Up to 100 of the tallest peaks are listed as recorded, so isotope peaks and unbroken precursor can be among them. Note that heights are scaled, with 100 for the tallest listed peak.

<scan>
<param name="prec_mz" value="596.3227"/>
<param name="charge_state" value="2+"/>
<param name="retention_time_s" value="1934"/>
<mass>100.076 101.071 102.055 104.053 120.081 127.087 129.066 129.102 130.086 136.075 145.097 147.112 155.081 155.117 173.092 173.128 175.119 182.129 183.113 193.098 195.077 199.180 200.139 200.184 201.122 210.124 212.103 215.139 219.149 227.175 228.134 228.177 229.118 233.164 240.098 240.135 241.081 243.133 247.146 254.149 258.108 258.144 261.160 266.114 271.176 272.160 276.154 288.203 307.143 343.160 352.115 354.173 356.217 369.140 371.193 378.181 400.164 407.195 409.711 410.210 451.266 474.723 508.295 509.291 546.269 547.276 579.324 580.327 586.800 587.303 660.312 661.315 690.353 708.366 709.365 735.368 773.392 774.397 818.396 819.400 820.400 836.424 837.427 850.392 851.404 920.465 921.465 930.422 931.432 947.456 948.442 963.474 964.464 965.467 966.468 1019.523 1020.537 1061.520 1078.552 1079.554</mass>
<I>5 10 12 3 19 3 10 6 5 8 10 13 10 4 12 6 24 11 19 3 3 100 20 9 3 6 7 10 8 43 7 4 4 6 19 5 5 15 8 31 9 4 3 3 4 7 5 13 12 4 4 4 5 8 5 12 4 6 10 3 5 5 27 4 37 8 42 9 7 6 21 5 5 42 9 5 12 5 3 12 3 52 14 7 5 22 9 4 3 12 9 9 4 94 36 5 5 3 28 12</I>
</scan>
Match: ILEQEAGYLR
Reliability: very strong, 99%
Elemental formula: C53H86N14O17 | Calculated mass: 1190.6295 Da | Precursor error: +1.1 ppm
Assignments: [(199.180, "a(2)"), (965.467, "y(8)"), (836.424, "y(7)"), (227.175, "b(2)"), (708.366, "y(6)"), (579.324, "y(5)"), (966.468, "y(8) isotope"), (1078.552, "y(9)"), (175.119, "y(1)"), (240.098, "internal EQ-H2O"), (243.133, "internal LE"), (837.427, "y(7) isotope"), (288.203, "y(2)"), (102.055, "imm(E)"), (947.456, "y(8)-H2O"), (819.400, "y(7)-NH3"), (1079.554, "y(9) isotope"), (129.066, "internal AG"), (409.711, "y(7)-H2O^2"), (101.071, "imm(Q)"), (215.139, "internal LE-CO"), (200.184, "a(2) isotope"), (948.442, "y(8)-NH3"), (580.327, "y(5) isotope"), (258.108, "internal EQ"), (709.365, "y(6) isotope"), (136.075, "imm(Y)"), (451.266, "y(3)"), (356.217, "b(3)"), (474.723, "y(8)-NH3^2"), (371.193, "internal LEQ"), (690.353, "y(6)-H2O"), (271.176, "y(2)-NH3"), (228.177, "b(2) isotope"), (1061.520, "y(9)-NH3"), (410.210, "y(7)-H2O^2 isotope"), (820.400, "y(7)-NH3 isotope")]

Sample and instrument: Protein cleavage by trypsin. Instrument = Q Exactive HF; fragmentation = HCD.